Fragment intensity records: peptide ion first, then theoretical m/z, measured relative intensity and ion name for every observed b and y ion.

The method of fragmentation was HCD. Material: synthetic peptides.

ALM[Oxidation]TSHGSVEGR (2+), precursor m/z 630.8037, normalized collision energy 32
175.119 8 y1
185.128 30 b2
232.140 51 y2
332.164 18 b3
361.183 12 y3
371.186 24 y7²⁺
414.702 17 y8²⁺
433.212 5 b4
460.251 8 y4
465.225 18 y9²⁺
520.244 3 b5
538.743 79 y10²⁺
547.283 18 y5
595.285 25 y11²⁺
604.305 100 y6
657.302 7 b6
714.324 4 b7
741.364 77 y7
801.356 4 b8
828.396 57 y8
900.424 2 b9
929.444 67 y9
1029.467 9 b10
1076.479 11 y10
1086.488 2 b11

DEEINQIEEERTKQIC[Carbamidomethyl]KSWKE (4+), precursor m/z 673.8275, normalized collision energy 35
148.060 22 y1
245.077 100 b2
276.155 24 y2
374.119 48 b3
462.235 6 y3
475.742 1 y7²⁺
487.203 2 b4
539.771 1 y8²⁺
549.267 9 y4
617.640 5 y14³⁺
655.335 5 y15³⁺
677.362 6 y5
698.021 1 y16³⁺
732.393 5 y11²⁺
736.036 7 y17³⁺
773.730 2 y18³⁺
796.914 5 y12²⁺
837.392 8 y6
861.436 8 y13²⁺
925.957 25 y14²⁺
950.476 5 y7
982.499 16 y15²⁺
1046.528 4 y16²⁺
1078.535 2 y8
1103.550 7 y17²⁺

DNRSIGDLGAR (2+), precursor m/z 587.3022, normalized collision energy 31
175.119 6 y1
303.178 1 y3
386.178 3 b3
416.262 40 y4
472.767 2 y9²⁺
529.789 100 y10²⁺
586.294 1 b5
588.310 11 y6
643.316 10 b6
701.394 3 y7
758.343 28 b7
788.426 8 y8
871.427 2 b8
928.448 2 b9
999.485 3 b10

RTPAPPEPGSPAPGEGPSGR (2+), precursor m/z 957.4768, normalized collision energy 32
175.119 17 y1
258.156 19 b2
426.246 36 b4
473.247 100 y5
744.857 56 y16²⁺
749.394 69 b7
756.363 11 y8
924.453 16 y10
990.500 27 b10
1158.590 42 b12
1165.560 95 y13
1441.707 61 b15
1488.708 23 y16
1656.798 27 y18
1739.835 11 b19
1757.845 14 y19

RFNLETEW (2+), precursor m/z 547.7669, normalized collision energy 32
205.097 58 y1
304.177 2 b2
334.140 1 y2
381.201 3 b6²⁺
418.220 11 b3
435.187 1 y3
531.304 22 b4
660.346 50 b5
761.394 30 b6
890.437 100 b7

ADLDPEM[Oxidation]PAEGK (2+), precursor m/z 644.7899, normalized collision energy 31
147.113 3 y1
187.071 25 b2
204.134 12 y2
300.155 14 b3
333.177 5 y3
404.214 1 y4
415.182 18 b4
437.702 61 y8²⁺
495.216 8 y9²⁺
501.267 42 y5
641.278 2 b6
648.302 11 y6
777.345 6 y7
788.313 4 b7
874.398 100 y8
989.424 23 y9
1102.509 3 y10

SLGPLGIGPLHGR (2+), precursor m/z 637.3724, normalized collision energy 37
175.119 8 y1
201.123 11 b2
232.140 14 y2
258.145 5 b3
318.682 7 y6²⁺
355.198 3 b4
369.199 11 y3
375.224 2 y7²⁺
403.735 6 y8²⁺
460.277 4 y9²⁺
468.282 2 b5
482.283 3 y4
508.804 9 y10²⁺
525.303 3 b6
537.314 6 y11²⁺
579.336 30 y5
636.358 100 y6
749.442 28 y7
806.463 95 y8
919.547 27 y9
1016.600 11 y10
1073.621 26 y11

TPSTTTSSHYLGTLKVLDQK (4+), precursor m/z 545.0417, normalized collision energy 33
147.113 35 y1
199.108 60 b2
275.171 100 y2
286.140 21 b3
301.679 4 y5²⁺
365.727 4 y6²⁺
387.187 4 b4
390.198 26 y3
450.707 21 b9²⁺
501.303 9 y9²⁺
503.282 58 y4
530.295 2 y14³⁺
532.238 16 b10²⁺
557.845 11 y10²⁺
563.977 11 y15³⁺
588.780 4 b11²⁺
589.283 8 b6
597.660 15 y16³⁺
602.351 66 y5
617.291 16 b12²⁺
631.342 14 y17³⁺
634.998 4 b18³⁺
639.377 22 y11²⁺
660.353 22 y18³⁺
707.906 14 y12²⁺
730.446 27 y6
751.422 11 y13²⁺
763.347 4 b8
788.404 2 b15²⁺
794.938 22 y14²⁺
843.530 4 y7
845.462 34 y15²⁺
895.986 38 y16²⁺
900.406 4 b9
946.510 9 y17²⁺
990.026 10 y18²⁺
1001.599 21 y9
1114.683 11 y10
1233.575 4 b12
1277.746 8 y11

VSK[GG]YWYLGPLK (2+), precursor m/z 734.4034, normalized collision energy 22
147.113 15 y1
187.108 7 b2
357.250 18 y3
414.271 37 y4
429.246 33 b3
527.355 27 y5
592.309 35 b4
641.353 88 y9²⁺
684.869 70 y10²⁺
690.419 41 y6
778.388 22 b5
876.498 55 y7
941.452 13 b6
1039.561 100 y8
1054.536 27 b7
1321.694 24 b10

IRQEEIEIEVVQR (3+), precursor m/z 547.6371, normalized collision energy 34
175.119 23 y1
201.627 2 y3²⁺
251.161 1 y4²⁺
264.150 2 b4²⁺
270.192 5 b2
303.178 21 y2
328.672 8 b5²⁺
385.214 9 b6²⁺
398.251 3 b3
402.246 46 y3
449.735 6 b7²⁺
501.314 74 y4
506.277 1 b8²⁺
527.294 15 b4
630.357 97 y5
656.336 100 b5
743.441 51 y6
769.420 38 b6
872.484 24 y7
898.463 98 b7
985.568 2 y8
1011.547 9 b8
1140.589 11 b9

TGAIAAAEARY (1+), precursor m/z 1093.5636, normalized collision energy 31
159.076 4 b2
230.114 23 b3
338.182 11 y2
343.198 13 b4
409.219 100 y3
414.235 21 b5
485.272 25 b6
556.309 19 b7
609.299 6 y5
680.336 10 y6
685.352 14 b8
751.373 8 y7
756.389 7 b9
912.490 38 b10
935.495 5 y9
992.516 6 y10

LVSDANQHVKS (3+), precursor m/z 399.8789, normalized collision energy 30
106.050 18 y1
213.160 57 b2
234.145 100 y2
333.213 28 y3
356.690 8 y6²⁺
392.209 60 y7²⁺
449.723 47 y8²⁺
470.272 41 y4
493.239 81 y9²⁺
542.773 11 y10²⁺
598.331 17 y5
712.374 41 y6
783.411 59 y7
898.438 33 y8
985.470 28 y9

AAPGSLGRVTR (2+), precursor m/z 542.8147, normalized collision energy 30
143.081 5 b2
175.119 18 y1
375.235 2 y3
471.778 100 y9²⁺
507.296 12 y10²⁺
588.358 1 y5
845.495 3 y8
910.510 8 b10
942.548 4 y9

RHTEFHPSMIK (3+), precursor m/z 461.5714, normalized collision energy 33
147.113 67 y1
147.587 7 b2²⁺
198.111 4 b3²⁺
260.197 18 y2
262.632 10 b4²⁺
288.165 23 y5²⁺
294.167 16 b2
336.167 7 b5²⁺
356.694 10 y6²⁺
391.237 11 y3
395.215 5 b3
404.696 58 b6²⁺
430.228 10 y7²⁺
453.222 11 b7²⁺
478.269 22 y4
496.738 87 b8²⁺
524.258 82 b4
562.259 23 b9²⁺
575.322 94 y5
618.801 16 b10²⁺
671.326 100 b5
712.381 6 y6
808.385 57 b6
859.449 2 y7
992.470 2 b8
1123.510 2 b9